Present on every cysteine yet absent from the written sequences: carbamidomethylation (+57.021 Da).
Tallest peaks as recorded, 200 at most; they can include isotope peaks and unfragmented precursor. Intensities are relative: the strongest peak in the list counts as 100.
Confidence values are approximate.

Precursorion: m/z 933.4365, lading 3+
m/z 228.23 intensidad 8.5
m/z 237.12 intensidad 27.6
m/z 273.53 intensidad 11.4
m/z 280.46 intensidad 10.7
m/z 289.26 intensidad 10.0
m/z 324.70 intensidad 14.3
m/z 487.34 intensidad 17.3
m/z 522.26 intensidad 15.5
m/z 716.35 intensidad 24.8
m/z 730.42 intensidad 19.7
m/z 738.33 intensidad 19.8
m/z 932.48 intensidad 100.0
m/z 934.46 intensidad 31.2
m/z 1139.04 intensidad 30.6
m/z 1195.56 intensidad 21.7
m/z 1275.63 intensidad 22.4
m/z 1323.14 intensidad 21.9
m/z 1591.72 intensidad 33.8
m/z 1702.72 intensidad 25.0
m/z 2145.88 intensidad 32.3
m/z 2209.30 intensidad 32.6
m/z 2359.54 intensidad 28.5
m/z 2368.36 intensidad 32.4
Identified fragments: 487.34 is y4; 730.42 is y6; 1275.63 is y11; 1139.04 is y20++; 522.26 is b4; 738.33 is b6; 237.12 is a2
Top hit: TYKEESELVEGEENTQSDQDIARK
Match confidence: 60%

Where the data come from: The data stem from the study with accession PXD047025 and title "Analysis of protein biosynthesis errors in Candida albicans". Sample source (organism): Candida albicans. The sample: strain: T0; genotype: wild type; material: cells; medium: YPD; time: exponential phase (OD 1.0-1.5). Cleaved with trypsin. Instrument for these spectra: Q Exactive.